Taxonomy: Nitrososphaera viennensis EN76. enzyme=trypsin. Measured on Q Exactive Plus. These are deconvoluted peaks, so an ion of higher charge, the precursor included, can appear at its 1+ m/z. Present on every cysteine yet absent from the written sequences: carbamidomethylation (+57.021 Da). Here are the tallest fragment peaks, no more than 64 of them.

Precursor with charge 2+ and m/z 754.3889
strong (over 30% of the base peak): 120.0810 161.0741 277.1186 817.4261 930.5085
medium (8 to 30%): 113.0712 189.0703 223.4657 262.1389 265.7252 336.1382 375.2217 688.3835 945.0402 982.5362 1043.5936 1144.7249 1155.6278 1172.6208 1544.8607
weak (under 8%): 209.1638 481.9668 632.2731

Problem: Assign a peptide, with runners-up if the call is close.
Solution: GMFEILEAELLDK
Conf.: firm, 99%

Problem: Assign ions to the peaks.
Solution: 262.1389 y_2, 375.2217 y_3, 688.3835 y_6, 817.4261 y_7, 930.5085 y_8, 1043.5936 y_9, 189.0703 b_2, 336.1382 b_3, 161.0741 a_2, 277.1186 internal FE, 120.0810 immonium F